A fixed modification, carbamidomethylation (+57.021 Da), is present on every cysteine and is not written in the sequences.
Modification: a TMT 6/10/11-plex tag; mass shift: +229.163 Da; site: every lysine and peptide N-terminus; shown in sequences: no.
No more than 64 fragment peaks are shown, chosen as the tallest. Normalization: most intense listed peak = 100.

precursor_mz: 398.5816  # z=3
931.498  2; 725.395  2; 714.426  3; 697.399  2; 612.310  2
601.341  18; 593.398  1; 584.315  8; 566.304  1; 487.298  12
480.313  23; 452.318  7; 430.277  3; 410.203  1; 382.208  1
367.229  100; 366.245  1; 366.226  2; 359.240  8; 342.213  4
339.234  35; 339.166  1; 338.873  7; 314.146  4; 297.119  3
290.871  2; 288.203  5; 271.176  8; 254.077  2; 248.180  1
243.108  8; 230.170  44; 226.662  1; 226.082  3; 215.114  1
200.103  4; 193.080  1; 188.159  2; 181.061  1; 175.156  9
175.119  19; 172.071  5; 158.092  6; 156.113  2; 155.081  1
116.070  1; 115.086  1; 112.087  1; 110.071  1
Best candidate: HILNGAALR (almost certain)
Chemical formula: C50[13C]4H93N16[15N]O13
Theoretical neutral mass: 1192.7243 Da
Cleavages seen: 8 of 8
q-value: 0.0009
Source protein: Leucine-rich PPR motif-containing protein, mitochondrial (Lrpprc, Q6PB66)
Position in protein: 790-798
Neutral mass: 1192.723 Da
Explained peaks: Imm-H (110.071) | Imm-R-17 (112.087) | y1-17 (158.092) | NG internal (172.071) | y1 (175.119) | GAA internal (200.103) | cleaved tag (230.170) | NGA internal (243.108) | y2-17 (271.176) | y2 (288.203) | NGAA internal (314.146) | a1 (339.234) | y3-17 (342.213) | y3 (359.240) | b1 (367.229) | y4 (430.277) | a2 (452.318) | b2 (480.313) | y5 (487.298) | y6-17 (584.315) | b3 (593.398) | y6 (601.341) | y7-17 (697.399) | y7 (714.426)

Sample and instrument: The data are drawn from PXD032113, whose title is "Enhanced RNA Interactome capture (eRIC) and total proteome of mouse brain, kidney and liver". The sample comes from Mus musculus. Conditions of this sample: strain: C57BL/6J; genotype: wild type. The digest was prepared with trypsin. Tandem mass spectra were obtained on Orbitrap Fusion Lumos.